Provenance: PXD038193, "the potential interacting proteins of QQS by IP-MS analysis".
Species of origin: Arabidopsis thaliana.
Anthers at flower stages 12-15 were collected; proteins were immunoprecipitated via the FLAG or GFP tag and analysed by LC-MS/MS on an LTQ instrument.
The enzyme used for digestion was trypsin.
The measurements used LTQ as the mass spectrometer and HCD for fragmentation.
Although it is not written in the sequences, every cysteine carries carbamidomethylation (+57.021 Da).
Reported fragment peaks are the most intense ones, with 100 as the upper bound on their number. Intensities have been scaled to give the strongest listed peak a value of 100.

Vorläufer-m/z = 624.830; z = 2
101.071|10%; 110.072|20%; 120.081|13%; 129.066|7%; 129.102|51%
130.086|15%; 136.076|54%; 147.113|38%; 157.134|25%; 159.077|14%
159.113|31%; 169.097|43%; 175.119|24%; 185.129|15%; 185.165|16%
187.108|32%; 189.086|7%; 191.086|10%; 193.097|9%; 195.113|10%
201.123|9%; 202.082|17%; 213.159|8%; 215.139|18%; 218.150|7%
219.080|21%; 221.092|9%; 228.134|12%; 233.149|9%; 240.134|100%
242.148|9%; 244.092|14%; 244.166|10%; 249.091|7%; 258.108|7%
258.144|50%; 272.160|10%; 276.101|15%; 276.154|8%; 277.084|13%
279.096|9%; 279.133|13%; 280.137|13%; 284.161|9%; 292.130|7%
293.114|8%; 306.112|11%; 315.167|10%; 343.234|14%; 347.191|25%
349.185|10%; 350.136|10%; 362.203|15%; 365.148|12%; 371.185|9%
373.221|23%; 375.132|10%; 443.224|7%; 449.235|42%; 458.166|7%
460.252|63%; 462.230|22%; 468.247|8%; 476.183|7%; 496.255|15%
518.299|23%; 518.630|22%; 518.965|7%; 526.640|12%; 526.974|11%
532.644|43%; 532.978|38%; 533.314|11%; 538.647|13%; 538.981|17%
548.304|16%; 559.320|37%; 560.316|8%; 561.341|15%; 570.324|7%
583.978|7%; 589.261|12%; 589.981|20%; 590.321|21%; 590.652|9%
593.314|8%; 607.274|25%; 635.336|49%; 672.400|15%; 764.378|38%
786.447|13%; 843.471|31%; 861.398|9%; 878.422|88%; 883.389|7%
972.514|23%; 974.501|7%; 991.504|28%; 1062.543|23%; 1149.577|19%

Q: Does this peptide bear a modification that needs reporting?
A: No, none.

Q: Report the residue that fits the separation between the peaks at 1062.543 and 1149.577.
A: The gap amounts to 87.034; the matching residue is serine (S) at residue mass 87.032.

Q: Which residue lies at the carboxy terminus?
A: Residue: lysine (K).

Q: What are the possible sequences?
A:
  VSALNESVSGSAK (0.90)

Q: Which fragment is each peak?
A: y1-H2O 129.102; y1-NH3 130.086; y1 147.113; a2 159.113; b2-H2O 169.097; b2 187.108; y2-NH3 201.123; y2 218.150; b3-H2O 240.134; b3 258.144; int(SAL) 272.160; y4 362.203; y5 449.235; b5-NH3 468.247; y10++ 496.255; y6 548.304; y7 635.336; y8 764.378; y9-NH3 861.398; y9 878.422; y10 991.504; y11 1062.543; y12 1149.577

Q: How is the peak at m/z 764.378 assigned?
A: m/z 764.378 is assigned as y8, that is, the last 8 residues (ESVSGSAK), charge 1+.

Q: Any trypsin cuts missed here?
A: There are none.

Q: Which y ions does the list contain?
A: y1, y2, y4, y5, y6, y7, y8, y9, y10, y11 and y12.

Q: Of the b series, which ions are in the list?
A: b2 and b3.